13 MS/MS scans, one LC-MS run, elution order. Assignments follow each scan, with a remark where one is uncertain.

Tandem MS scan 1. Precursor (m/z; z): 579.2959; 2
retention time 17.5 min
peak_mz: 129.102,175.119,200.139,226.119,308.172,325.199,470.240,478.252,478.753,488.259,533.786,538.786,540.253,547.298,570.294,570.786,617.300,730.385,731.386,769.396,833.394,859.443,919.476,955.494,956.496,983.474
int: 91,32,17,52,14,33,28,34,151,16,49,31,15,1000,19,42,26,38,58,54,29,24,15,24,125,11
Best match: PARPGM[Oxidation]SQAAR
Confidence in the match: 45%
Not ruled out: PARP[Oxidation]GMSQAAR (10%); other (45%)
These differ only in where the modification sits.
Annotated peaks, assuming the first: 547.298: parent-CH4SO²⁺, 769.396: y8-CH4SO, 570.786: parent-NH3²⁺, 325.199: b3, 175.119: y1, 833.394: y8, 570.294: parent-H2O²⁺, 919.476: b10-CH4SO, 308.172: b3-NH3, 983.474: b10

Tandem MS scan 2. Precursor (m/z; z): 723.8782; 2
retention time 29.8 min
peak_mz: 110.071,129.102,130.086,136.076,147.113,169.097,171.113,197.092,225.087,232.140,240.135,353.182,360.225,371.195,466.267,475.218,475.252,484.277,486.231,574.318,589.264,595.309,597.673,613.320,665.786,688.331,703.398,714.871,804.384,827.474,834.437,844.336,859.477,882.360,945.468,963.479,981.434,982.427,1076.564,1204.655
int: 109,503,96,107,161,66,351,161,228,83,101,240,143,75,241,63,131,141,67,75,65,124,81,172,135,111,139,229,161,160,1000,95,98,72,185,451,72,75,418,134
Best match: [Acetyl]-AEKIEPYVDNVK
Confidence in the match: 80%
Not ruled out: other (20%)
Annotated peaks: 834.437: y7, 129.102: y1-H2O, 963.479: y8, 1076.564: y9, 466.267: b4-H2O, 353.182: b3-H2O, 714.871: parent-H2O²⁺, 225.087: b2-H2O, 945.468: y8-H2O, 613.320: b5, 147.113: y1, 360.225: y3, 484.277: b4, 1204.655: y10, 475.252: y4, 595.309: b5-H2O, 688.331: int. PYVDNV, 136.076: imm. Y, 130.086: y1-NH3, 371.195: b3, 574.318: y5, 589.264: int. PYVDN, 475.218: int. PYVD

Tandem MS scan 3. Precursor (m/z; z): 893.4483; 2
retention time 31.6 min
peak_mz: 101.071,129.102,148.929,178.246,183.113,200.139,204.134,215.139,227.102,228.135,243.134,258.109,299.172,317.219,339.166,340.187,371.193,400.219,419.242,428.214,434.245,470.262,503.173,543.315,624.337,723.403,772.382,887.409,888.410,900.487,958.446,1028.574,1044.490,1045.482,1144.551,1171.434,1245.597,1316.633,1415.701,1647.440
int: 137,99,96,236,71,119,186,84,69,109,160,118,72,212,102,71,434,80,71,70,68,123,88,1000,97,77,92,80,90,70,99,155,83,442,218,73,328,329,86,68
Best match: IEQVATVSAN[Deamidated]NDPEIGK
Confidence in the match: 80%
Not ruled out: IEQVATVSANN[Deamidated]DPEIGK (15%)
These differ only in where the modification sits.
Annotated peaks, assuming the first: 543.315: y5, 1045.482: y10, 371.193: b3, 1316.633: y13, 1245.597: y12, 1144.551: y11, 317.219: y3, 204.134: y2, 243.134: b2, 101.071: imm. Q, 470.262: b4, 200.139: int. QV-CO, 258.109: int. EQ, 228.135: int. QV, 129.102: y1-H2O, 958.446: y9, 624.337: b6-H2O, 772.382: y7, 888.410: y8+i, 1415.701: y14, 215.139: a2, 887.409: y8, 400.219: int. QVAT, 723.403: b7-H2O, 299.172: int. QVA, 340.187: int. PEI, 428.214: int. EQVA, 227.102: int. PE

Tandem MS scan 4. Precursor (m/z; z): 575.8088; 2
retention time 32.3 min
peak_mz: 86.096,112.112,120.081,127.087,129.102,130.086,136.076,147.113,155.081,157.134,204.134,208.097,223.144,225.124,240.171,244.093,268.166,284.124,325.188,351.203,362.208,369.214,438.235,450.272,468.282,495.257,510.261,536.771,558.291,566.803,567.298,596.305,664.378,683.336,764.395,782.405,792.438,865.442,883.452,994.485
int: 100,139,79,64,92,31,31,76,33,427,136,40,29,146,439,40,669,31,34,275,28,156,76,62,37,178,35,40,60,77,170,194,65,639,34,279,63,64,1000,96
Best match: [Delta:H(2)C(2)]-LQTVSTGSFGK
Confidence in the match: 85%
Not ruled out: other (15%)
Mods: an acetaldehyde adduct on the N-terminus
Annotated peaks: 883.452: y9, 268.166: b2, 683.336: y7, 240.171: a2, 782.405: y8, 351.203: y3, 596.305: y6, 495.257: y5, 567.298: parent-NH3²⁺, 369.214: b3, 112.112: a1, 204.134: y2, 86.096: imm. L/I, 994.485: y10-NH3, 129.102: y1-H2O, 120.081: imm. F, 566.803: parent-H2O²⁺, 438.235: y4, 147.113: y1, 865.442: y9-H2O, 450.272: b4-H2O, 468.282: b4, 764.395: y8-H2O, 130.086: y1-NH3

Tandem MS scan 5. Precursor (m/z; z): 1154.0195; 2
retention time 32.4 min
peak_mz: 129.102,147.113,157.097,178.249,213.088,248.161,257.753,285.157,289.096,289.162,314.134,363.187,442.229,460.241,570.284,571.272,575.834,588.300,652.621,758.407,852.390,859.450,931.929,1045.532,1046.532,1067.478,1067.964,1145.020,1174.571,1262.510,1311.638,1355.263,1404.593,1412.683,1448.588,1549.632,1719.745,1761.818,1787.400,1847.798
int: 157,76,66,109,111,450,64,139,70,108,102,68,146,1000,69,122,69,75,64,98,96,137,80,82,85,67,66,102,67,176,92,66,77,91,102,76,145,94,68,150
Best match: GVQC[Carbamidomethyl]TGEYTHEWTGLQPDTK
Confidence in the match: 99%
Mods: carbamidomethylation on C4
Annotated peaks: 460.241: y4, 248.161: y2, 1262.510: b11, 129.102: a2, 1847.798: b16, 442.229: y4-H2O, 1719.745: b15, 285.157: b3, 859.450: y8, 571.272: y5-NH3, 213.088: int. PD, 1145.020: parent-H2O²⁺, 314.134: int. PDT, 1448.588: b12, 758.407: y7, 1761.818: y15, 1311.638: y11, 1412.683: y12, 1046.532: y9+i, 1045.532: y9, 931.929: y16²⁺, 147.113: y1, 1549.632: b13, 588.300: y5, 289.096: int. QC[Carbamidomethyl], 570.284: y5-H2O, 363.187: y3, 1174.571: y10, 1067.478: y18-NH3²⁺, 157.097: b2

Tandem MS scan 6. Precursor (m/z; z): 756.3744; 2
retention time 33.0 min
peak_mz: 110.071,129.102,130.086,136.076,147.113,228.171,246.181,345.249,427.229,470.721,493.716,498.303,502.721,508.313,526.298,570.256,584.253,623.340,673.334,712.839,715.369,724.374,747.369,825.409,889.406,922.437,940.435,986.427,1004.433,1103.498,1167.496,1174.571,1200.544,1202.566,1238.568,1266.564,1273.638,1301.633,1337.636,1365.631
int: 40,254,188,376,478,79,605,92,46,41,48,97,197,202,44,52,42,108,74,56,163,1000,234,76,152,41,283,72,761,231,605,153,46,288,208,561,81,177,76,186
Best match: [Acetyl]-IRDVM[Oxidation]TDDYVVK
Confidence in the match: 75%
Not ruled out: other (25%)
Annotated peaks: 724.374: parent-CH4SO²⁺, 1004.433: b8, 1167.496: b9, 246.181: y2, 1266.564: b10, 147.113: y1, 136.076: imm. Y, 1202.566: b10-CH4SO, 940.435: b8-CH4SO, 129.102: y1-H2O, 747.369: parent-H2O²⁺, 1103.498: b9-CH4SO, 1238.568: a10, 508.313: y4, 502.721: b8²⁺, 130.086: y1-NH3, 1365.631: b11, 1301.633: b11-CH4SO, 889.406: b7, 623.340: y5, 498.303: a4, 345.249: y3, 228.171: y2-H2O, 1337.636: a11, 825.409: b7-CH4SO, 673.334: b5, 986.427: b8-H2O, 493.716: b8-H2O²⁺, 1200.544: y10, 427.229: b3, 526.298: b4, 584.253: b9²⁺

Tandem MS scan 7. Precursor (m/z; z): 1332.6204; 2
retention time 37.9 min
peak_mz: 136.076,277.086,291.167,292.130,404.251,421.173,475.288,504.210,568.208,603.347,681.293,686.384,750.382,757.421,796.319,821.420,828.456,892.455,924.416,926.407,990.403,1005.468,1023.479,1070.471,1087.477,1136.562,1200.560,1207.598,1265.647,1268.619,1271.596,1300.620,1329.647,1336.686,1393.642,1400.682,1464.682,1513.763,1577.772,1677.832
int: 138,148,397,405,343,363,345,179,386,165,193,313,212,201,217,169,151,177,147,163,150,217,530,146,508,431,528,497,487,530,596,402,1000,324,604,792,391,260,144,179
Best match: YQEM[Oxidation]IDKYIAPEMQAAM[Dioxidation]QAIGSK
Confidence in the match: 50%
Not ruled out: YQEM[Oxidation]IDKYIAPEM[Dioxidation]QAAMQAIGSK (35%)
These differ only in where the modification sits.
Annotated peaks, assuming the first: 1393.642: y13, 1271.596: b10, 1023.479: b8-CH4SO, 1200.560: b9, 1087.477: b8, 1207.598: b10-CH4SO, 1136.562: b9-CH4SO, 292.130: b2, 1300.620: parent-CH4SO²⁺, 291.167: y3, 1464.682: y14, 568.208: b4, 421.173: b3, 475.288: y5, 404.251: y4, 796.319: b6, 681.293: b5, 504.210: b4-CH4SO, 603.347: y6, 277.086: int. EM[Oxidation], 924.416: b7, 1577.772: y15, 136.076: imm. Y

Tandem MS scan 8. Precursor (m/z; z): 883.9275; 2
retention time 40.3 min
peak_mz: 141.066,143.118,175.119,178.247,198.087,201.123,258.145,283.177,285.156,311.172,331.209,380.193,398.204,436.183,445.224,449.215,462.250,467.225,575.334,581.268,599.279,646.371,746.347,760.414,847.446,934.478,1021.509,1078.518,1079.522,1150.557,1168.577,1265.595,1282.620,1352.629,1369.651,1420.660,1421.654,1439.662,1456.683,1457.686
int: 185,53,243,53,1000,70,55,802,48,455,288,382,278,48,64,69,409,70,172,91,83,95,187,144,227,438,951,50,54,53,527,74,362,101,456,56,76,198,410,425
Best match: [Delta:H(2)C(2)]-GGGLSSNFSSSNAIMGVR
Confidence in the match: 85%
Not ruled out: other (15%)
Mods: an acetaldehyde adduct on the N-terminus
Annotated peaks: 198.087: b3, 1021.509: y10, 283.177: a4, 1168.577: y11, 1369.651: y13, 311.172: b4, 934.478: y9, 1457.686: y14+i, 1456.683: y14, 462.250: y4, 380.193: b5-H2O, 1282.620: y12, 331.209: y3, 398.204: b5, 175.119: y1, 847.446: y8, 1439.662: y14-NH3, 746.347: b8, 141.066: b2, 575.334: y5, 760.414: y7, 1352.629: y13-NH3, 646.371: y6, 581.268: b7-H2O, 599.279: b7, 1265.595: y12-NH3, 467.225: b6-H2O, 201.123: int. LS, 445.224: y4-NH3, 258.145: int. GLS, 436.183: int. SSNF

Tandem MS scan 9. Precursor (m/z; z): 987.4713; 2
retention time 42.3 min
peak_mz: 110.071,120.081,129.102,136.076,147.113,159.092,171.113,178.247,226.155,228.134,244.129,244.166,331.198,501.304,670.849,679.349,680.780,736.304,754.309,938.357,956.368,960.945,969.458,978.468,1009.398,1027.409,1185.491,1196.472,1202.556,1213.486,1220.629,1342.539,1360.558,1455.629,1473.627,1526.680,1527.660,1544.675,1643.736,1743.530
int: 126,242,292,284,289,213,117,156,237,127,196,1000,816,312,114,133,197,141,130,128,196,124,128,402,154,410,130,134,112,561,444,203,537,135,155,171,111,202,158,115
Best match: [Acetyl]-TGTSNNHSDAWFIAVSPK
Confidence in the match: 25%
Not ruled out: other (75%)
Annotated peaks: 244.166: y2, 331.198: y3, 1213.486: b11, 1360.558: b12, 1220.629: y11, 1027.409: b10, 978.468: parent-H2O²⁺, 501.304: y5, 129.102: y1-H2O, 147.113: y1, 120.081: imm. F, 226.155: y2-H2O, 159.092: imm. W, 1342.539: b12-H2O, 1544.675: b14, 680.780: b12²⁺, 956.368: b9, 1526.680: b14-H2O, 1643.736: b15, 1473.627: b13, 1009.398: b10-H2O, 736.304: b7-H2O, 1455.629: b13-H2O, 1196.472: b11-NH3, 679.349: y12²⁺, 754.309: b7, 1185.491: a11, 938.357: b9-H2O, 110.071: imm. H, 171.113: int. AV, 1527.660: b14-NH3

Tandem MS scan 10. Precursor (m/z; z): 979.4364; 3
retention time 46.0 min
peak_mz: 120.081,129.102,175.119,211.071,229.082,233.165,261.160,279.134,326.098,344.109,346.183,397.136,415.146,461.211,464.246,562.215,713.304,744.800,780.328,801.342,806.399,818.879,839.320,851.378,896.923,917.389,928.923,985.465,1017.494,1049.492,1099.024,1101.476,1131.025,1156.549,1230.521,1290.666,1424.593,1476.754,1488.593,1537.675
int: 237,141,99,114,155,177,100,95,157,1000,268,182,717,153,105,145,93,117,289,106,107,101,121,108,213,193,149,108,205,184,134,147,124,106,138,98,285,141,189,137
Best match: [Acetyl]-ADDAFNYGAIGVVIGHEM[Oxidation]THGFDDNGR
Confidence in the match: 85%
Not ruled out: other (15%)
Mods: acetylation on the N-terminus and oxidation on M18
Annotated peaks: 344.109: b3, 415.146: b4, 780.328: y7, 1424.593: y13-CH4SO, 346.183: y3, 120.081: imm. F, 896.923: y17-CH4SO²⁺, 1017.494: y20-CH4SO²⁺, 917.389: y8, 1488.593: y13, 1049.492: y20²⁺, 397.136: b4-H2O, 326.098: b3-H2O, 229.082: b2, 461.211: y4, 928.923: y17²⁺, 1101.476: y10-CH4SO, 562.215: b5, 1230.521: y11-CH4SO, 1537.675: y14-CH4SO, 1099.024: y21-CH4SO²⁺, 1131.025: y21²⁺, 839.320: b7, 744.800: y13²⁺, 211.071: b2-H2O, 985.465: y18²⁺, 801.342: y14²⁺, 175.119: y1

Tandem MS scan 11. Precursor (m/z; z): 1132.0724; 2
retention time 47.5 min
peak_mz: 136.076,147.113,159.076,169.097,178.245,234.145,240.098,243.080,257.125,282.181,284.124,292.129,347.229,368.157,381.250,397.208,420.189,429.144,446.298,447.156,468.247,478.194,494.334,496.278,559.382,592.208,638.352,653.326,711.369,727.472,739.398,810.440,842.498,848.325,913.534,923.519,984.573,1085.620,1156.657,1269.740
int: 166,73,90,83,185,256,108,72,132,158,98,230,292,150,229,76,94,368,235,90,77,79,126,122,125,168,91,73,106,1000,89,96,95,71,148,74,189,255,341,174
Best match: EMN[Deamidated]AYQQQLATAADPALVISK
Confidence in the match: 98%
Mods: deamidation on N3
Annotated peaks: 727.472: y7, 429.144: b4-H2O, 1156.657: y12, 347.229: y3, 234.145: y2, 1085.620: y11, 446.298: y4, 292.129: int. YQ, 381.250: int. PALV, 984.573: y10, 1269.740: y13, 592.208: b5-H2O, 136.076: imm. Y, 282.181: int. PAL, 913.534: y9, 257.125: int. QQ, 494.334: int. PALVI, 559.382: y5, 284.124: int. ADP, 842.498: y8, 420.189: int. YQQ, 447.156: b4, 169.097: int. PA, 478.194: int. N[Deamidated]AYQ, 397.208: int. DPAL, 147.113: y1, 243.080: b2-H2O, 848.325: b7-H2O

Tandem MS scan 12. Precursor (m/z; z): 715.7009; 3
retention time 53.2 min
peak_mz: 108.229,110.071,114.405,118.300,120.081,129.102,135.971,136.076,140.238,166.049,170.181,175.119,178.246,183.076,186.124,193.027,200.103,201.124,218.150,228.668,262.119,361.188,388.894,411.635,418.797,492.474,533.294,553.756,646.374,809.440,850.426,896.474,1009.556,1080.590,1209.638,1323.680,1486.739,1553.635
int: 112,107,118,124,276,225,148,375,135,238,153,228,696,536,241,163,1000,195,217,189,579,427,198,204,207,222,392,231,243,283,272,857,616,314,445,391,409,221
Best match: AQFNVVYNEAISYLEK[Carboxymethyl]AK
Confidence in the match: 75%
Not ruled out: other (25%)
Annotated peaks: 200.103: b2, 896.474: y7, 1009.556: y8, 262.119: int. FN, 183.076: b2-NH3, 1209.638: y10, 361.188: int. FNV, 1486.739: y12, 533.294: y4, 1323.680: y11, 136.076: imm. Y, 1080.590: y9, 809.440: y6, 120.081: imm. F, 646.374: y5, 129.102: y1-H2O, 218.150: y2, 201.124: y2-NH3

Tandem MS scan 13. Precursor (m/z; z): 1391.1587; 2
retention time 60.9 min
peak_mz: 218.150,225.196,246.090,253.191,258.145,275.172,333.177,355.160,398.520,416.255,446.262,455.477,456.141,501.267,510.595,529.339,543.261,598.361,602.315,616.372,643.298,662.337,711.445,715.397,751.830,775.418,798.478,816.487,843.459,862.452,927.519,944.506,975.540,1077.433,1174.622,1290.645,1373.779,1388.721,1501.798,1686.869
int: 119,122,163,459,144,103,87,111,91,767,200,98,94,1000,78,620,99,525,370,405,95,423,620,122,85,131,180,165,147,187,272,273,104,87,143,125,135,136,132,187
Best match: MNYDNTNELGQIVDMVTQLTPEQK
Confidence in the match: 90%
Mods: none
Protein's organism: Prevotella intermedia
Annotated peaks: 501.267: y4, 602.315: y5, 944.506: y8, 1686.869: y15, 246.090: b2, 843.459: y7, 258.145: y2-NH3, 1174.622: y10, 1388.721: y12, 1501.798: y13, 715.397: y6, 355.160: int. PEQ, 275.172: y2, 1077.433: b9-H2O

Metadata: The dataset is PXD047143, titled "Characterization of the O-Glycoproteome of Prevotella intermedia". Sampled organism(s): Prevotella intermedia ATCC 25611 = DSM 20706. Sample conditions: strain: ATCC 25611. Cleaved with trypsin. Tandem mass spectra were obtained on Orbitrap Fusion Lumos.